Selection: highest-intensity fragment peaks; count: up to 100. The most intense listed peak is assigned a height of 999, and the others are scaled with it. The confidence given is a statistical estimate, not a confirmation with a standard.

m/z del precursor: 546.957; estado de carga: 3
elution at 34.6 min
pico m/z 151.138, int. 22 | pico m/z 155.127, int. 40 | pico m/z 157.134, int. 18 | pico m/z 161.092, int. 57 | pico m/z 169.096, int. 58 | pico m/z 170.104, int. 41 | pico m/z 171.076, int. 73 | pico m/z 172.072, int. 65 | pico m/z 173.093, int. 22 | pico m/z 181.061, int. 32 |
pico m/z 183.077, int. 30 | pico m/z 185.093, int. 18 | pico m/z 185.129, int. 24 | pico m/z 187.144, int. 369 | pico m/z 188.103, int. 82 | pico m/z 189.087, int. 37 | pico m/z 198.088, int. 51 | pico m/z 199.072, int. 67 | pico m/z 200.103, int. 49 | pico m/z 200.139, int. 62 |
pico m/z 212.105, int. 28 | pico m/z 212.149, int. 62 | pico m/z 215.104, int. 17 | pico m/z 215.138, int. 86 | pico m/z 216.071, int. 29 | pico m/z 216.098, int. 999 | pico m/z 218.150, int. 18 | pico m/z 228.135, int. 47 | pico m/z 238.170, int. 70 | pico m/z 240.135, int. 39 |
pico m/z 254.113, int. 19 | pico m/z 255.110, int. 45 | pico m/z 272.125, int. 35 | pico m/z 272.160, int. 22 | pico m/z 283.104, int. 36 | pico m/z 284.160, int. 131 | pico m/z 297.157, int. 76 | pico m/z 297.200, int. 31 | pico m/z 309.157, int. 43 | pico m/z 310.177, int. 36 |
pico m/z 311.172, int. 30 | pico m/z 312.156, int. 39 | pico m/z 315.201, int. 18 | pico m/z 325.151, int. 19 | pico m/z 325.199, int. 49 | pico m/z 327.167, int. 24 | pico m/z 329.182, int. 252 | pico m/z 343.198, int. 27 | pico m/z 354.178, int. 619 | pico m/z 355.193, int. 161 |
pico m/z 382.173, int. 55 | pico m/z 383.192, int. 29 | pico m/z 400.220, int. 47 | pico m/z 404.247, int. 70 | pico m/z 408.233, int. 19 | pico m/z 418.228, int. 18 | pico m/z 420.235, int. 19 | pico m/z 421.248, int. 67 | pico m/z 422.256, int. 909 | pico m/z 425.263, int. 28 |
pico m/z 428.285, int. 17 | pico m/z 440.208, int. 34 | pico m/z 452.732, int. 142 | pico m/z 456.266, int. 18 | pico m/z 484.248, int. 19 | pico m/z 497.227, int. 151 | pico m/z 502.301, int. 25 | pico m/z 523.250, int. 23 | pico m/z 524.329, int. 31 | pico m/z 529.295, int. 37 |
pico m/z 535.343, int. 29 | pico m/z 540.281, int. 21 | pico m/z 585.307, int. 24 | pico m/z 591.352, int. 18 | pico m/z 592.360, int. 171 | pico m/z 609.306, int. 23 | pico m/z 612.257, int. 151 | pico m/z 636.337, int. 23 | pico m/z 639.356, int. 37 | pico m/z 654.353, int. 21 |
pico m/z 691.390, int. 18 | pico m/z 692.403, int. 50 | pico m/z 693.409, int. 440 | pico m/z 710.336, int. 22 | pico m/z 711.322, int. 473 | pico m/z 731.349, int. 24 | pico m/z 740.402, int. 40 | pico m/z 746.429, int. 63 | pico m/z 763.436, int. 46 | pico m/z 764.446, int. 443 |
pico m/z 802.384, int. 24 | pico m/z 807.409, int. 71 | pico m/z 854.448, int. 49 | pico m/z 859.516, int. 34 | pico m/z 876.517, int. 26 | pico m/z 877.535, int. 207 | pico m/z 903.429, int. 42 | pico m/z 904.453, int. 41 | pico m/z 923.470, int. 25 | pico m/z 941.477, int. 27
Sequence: TIAQGNLSNTDVQAAK[+8.0142] - 0.90
Modified residues: a heavy SILAC label on K16
Theoretical neutral mass: 1637.8464 Da
Intensity explained: 10%
Bond coverage: 10 of 15
Protein match: Cytochrome b-c1 complex subunit 2, mitochondrial (UQCRC2, P22695)
Residues: 360-375
Observed mass: 1637.849 Da
Annotated peaks: y1 = 155.127, a2 = 187.144, b2 = 215.138, y3 = 297.200, y6-H2O(2+) = 311.172, y4-NH3 = 408.233, y4 = 425.263, y5 = 524.329, b6 = 585.307, y6 = 639.356, y7 = 740.402, y8 = 854.448, y9-H2O = 923.470, y9 = 941.477

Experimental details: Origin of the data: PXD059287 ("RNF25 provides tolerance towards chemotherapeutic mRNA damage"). The sample originates from Homo sapiens. Recorded for this sample: strain: HAP1; material: cells; dose: 5 µM; time: 4 hours; extract: diGly (ubiquitin remnant) peptide enrichment. Protein digestion was performed with trypsin. The measurements used Q Exactive Plus as the mass spectrometer and HCD for fragmentation.